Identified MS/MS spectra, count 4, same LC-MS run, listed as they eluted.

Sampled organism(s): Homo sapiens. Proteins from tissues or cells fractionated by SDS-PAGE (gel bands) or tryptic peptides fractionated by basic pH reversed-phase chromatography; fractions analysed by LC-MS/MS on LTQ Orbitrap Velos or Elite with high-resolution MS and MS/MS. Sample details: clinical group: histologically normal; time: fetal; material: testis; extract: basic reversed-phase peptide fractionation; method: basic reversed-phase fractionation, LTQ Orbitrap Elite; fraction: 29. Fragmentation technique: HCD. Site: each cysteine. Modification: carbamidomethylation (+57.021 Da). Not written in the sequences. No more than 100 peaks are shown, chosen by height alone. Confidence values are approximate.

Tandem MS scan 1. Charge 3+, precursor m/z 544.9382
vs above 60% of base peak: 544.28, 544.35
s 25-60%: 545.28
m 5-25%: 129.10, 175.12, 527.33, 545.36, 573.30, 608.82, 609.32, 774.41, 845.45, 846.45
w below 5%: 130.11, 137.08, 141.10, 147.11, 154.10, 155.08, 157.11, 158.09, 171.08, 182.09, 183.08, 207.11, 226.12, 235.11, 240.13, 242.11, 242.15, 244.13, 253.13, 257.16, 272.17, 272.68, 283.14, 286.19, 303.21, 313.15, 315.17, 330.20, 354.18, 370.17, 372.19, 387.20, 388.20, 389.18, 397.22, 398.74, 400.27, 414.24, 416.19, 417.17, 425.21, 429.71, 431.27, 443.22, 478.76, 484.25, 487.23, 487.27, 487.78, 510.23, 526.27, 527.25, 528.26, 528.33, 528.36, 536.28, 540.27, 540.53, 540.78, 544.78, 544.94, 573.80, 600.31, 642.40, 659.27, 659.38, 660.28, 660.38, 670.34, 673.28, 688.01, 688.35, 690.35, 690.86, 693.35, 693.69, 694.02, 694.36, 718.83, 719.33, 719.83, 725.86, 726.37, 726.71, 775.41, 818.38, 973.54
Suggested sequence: [Gln->pyro-Glu]-QAAYAGDKADDIQKR
Conf.: 99%
Next best: none in contention
Modifications: cyclisation to pyroglutamate on the N-terminus
Bond coverage: 12 of 14
Source protein: Spectrin beta chain, non-erythrocytic 1 (SPTBN1, Q01082)
Protein's organism: Homo sapiens
Neutral mass: 1631.793 Da
Annotation: 155.08 is a2, 157.11 is y1-H2O, 158.09 is y1-NH3, 175.12 is y1, 183.08 is b2, 207.11 is AY-CO internal, 226.12 is a3, 235.11 is AY internal, 242.15 is IQ internal, 244.13 is DK internal, 257.16 is QK internal, 272.68 is y4²⁺, 286.19 is y2-NH3, 303.21 is y2, 315.17 is DKA internal, 330.20 is y5²⁺, 372.19 is AGDK internal, 389.18 is a4, 414.24 is y3-NH3, 417.17 is b4, 431.27 is y3, 478.76 is y8-NH3²⁺, 484.25 is y13³⁺, 487.27 is y8²⁺, 487.78 is y8²⁺ 13C, 527.33 is y4-NH3, 528.33 is y4-NH3 13C, 536.28 is y9-NH3²⁺, 573.30 is y10²⁺, 573.80 is y10²⁺ 13C, 600.31 is y11-NH3²⁺, 608.82 is y11²⁺, 609.32 is y11²⁺ 13C, 659.38 is y5, 660.38 is y5 13C, 690.35 is y12²⁺, 725.86 is y13²⁺, 726.37 is y13²⁺ 13C, 774.41 is y6, 775.41 is y6 13C, 845.45 is y7, 846.45 is y7 13C, 973.54 is y8

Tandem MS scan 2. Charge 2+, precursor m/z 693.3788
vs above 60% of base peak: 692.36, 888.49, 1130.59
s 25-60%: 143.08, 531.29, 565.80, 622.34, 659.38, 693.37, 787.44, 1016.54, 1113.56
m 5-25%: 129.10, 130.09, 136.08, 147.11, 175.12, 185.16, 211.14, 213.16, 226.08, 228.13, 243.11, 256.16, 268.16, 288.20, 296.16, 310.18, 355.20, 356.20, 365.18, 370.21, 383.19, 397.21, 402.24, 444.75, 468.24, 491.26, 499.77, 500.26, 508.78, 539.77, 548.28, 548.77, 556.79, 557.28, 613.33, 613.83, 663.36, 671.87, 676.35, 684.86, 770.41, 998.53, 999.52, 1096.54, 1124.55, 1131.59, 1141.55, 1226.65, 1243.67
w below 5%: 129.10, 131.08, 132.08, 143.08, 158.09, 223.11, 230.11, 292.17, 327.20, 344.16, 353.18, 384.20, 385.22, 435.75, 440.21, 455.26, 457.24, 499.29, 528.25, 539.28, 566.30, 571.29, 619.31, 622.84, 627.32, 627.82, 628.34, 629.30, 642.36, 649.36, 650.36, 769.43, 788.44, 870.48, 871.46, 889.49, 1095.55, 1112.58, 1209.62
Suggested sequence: [Carbamyl]-VINQTQKENLR
Conf.: 99%
Next best: none in contention
Modifications: carbamylation on the N-terminus
Bond coverage: 10 of 10
Source protein: Large ribosomal subunit protein uL29 (RPL35, P42766)
Protein's organism: Homo sapiens
Neutral mass: 1384.743 Da
Annotation: 143.08 is b1, 158.09 is y1-NH3, 175.12 is y1, 228.13 is IN internal, 230.11 is QT internal, 243.11 is NQ internal, 256.16 is b2, 288.20 is y2, 344.16 is NQT internal, 353.18 is b3-NH3, 370.21 is b3, 385.22 is y3-NH3, 402.24 is y3, 435.75 is y7-H2O²⁺, 444.75 is y7²⁺, 457.24 is INQT internal, 499.77 is y8-H2O²⁺, 500.26 is y8-NH3²⁺, 508.78 is y8²⁺, 531.29 is y4, 556.79 is y9-H2O²⁺, 557.28 is y9-NH3²⁺, 565.80 is y9²⁺, 566.30 is y9²⁺ 13C, 613.33 is y10-H2O²⁺, 613.83 is y10-NH3²⁺, 622.34 is y10²⁺, 622.84 is y10²⁺ 13C, 642.36 is y5-NH3, 659.38 is y5, 684.86 is precursor-NH3²⁺, 769.43 is y6-H2O, 770.41 is y6-NH3, 787.44 is y6, 788.44 is y6 13C, 870.48 is y7-H2O, 871.46 is y7-NH3, 888.49 is y7, 889.49 is y7 13C, 998.53 is y8-H2O, 999.52 is y8-NH3, 1016.54 is y8, 1112.58 is y9-H2O, 1113.56 is y9-NH3, 1130.59 is y9, 1131.59 is y9 13C, 1226.65 is y10-NH3, 1243.67 is y10

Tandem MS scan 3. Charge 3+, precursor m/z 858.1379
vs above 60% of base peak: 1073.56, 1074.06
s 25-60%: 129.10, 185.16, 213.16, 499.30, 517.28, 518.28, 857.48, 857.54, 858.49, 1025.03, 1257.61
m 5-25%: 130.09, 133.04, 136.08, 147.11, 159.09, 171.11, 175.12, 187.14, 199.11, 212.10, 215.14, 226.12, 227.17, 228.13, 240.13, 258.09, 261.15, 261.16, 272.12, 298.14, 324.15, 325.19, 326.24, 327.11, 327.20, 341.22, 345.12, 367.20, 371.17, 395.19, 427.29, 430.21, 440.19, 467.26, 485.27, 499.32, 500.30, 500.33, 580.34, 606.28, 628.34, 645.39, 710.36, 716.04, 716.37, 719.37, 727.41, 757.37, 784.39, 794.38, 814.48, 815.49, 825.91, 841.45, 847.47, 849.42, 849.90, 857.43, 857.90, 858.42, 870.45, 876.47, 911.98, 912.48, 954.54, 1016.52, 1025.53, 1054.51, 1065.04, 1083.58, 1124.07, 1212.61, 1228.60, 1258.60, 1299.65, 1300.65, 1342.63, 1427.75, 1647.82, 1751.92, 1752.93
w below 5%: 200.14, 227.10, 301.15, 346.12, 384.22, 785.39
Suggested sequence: VILTPPEAPNLKSEELNVEPGLGR
Conf.: 99%
Next best: none in contention
Modifications: none
Bond coverage: 16 of 23
Source protein: ETS domain-containing protein Elk-1 (ELK1, P19419)
Protein's organism: Homo sapiens
Neutral mass: 2571.392 Da
Annotation: 171.11 is GL internal, 175.12 is y1, 185.16 is a2, 187.14 is LT-CO internal, 199.11 is TP internal, 200.14 is NL-CO internal, 212.10 is PN internal, 213.16 is b2, 215.14 is LT internal, 227.10 is PE internal, 227.17 is IL internal, 228.13 is NL internal, 298.14 is PEA internal, 324.15 is PPE internal, 325.19 is PNL internal, 326.24 is b3, 327.20 is LNV internal, 346.12 is SEE internal, 395.19 is PPEA internal, 427.29 is b4, 499.30 is y5, 500.30 is y5 13C, 606.28 is PPEAPN internal, 628.34 is y6, 727.41 is y7, 841.45 is y8, 876.47 is y16²⁺, 911.98 is y17²⁺, 912.48 is y17²⁺ 13C, 954.54 is y9, 1016.52 is y19-NH3²⁺, 1025.03 is y19²⁺, 1025.53 is y19²⁺ 13C, 1065.04 is y20-NH3²⁺, 1073.56 is y20²⁺, 1074.06 is y20²⁺ 13C, 1083.58 is y10, 1124.07 is y21²⁺, 1212.61 is y11, 1299.65 is y12, 1300.65 is y12 13C, 1427.75 is y13, 1751.92 is y16, 1752.93 is y16 13C

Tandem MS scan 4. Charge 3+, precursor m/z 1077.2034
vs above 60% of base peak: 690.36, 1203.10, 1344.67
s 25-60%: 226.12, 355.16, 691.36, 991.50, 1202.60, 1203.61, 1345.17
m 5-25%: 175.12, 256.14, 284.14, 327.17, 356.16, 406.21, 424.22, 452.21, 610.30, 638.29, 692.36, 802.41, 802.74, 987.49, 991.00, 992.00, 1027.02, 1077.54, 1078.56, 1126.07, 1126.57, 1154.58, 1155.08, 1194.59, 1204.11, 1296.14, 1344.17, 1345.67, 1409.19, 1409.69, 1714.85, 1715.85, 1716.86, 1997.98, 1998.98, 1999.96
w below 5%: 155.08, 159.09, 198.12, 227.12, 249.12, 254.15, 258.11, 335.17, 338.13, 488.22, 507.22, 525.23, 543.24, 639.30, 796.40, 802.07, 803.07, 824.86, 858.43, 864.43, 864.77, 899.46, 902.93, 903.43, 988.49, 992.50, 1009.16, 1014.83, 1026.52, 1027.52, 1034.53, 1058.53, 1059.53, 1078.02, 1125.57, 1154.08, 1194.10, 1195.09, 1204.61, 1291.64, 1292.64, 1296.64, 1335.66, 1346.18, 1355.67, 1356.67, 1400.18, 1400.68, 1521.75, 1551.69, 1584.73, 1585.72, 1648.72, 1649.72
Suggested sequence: STPQEPWPGPTAPSPTSRPPWAVDPAFAER
Conf.: 90%
Next best: none in contention
Modifications: none
Bond coverage: 9 of 29
Source protein: PDZ and LIM domain protein 7 (PDLIM7, Q9NR12)
Protein's organism: Homo sapiens
Neutral mass: 3228.588 Da
Annotation: 159.09 is Imm-W, 175.12 is y1, 327.17 is TPQ internal, 355.16 is PQE internal, 356.16 is PQE internal 13C, 424.22 is PGPTA internal, 452.21 is PQEP internal, 525.23 is b5-H2O, 543.24 is b5, 638.29 is PQEPW internal, 639.30 is PQEPW internal 13C, 690.36 is y6, 691.36 is y6 13C, 692.36 is y6 13C2, 991.00 is y18²⁺, 991.50 is y18²⁺ 13C, 992.00 is y18²⁺ 13C2, 992.50 is y18²⁺ 13C3, 1026.52 is y19²⁺, 1027.02 is y19²⁺ 13C, 1027.52 is y19²⁺ 13C2, 1125.57 is y21²⁺, 1126.07 is y21²⁺ 13C, 1126.57 is y21²⁺ 13C2, 1154.08 is y22²⁺, 1194.10 is y23-NH3²⁺, 1194.59 is y23-NH3²⁺ 13C, 1195.09 is y23-NH3²⁺ 13C2, 1202.60 is y23²⁺, 1335.66 is y25-NH3²⁺, 1344.17 is y25²⁺, 1355.67 is y12, 1356.67 is y12 13C, 1400.18 is y26-NH3²⁺, 1400.68 is y26-NH3²⁺ 13C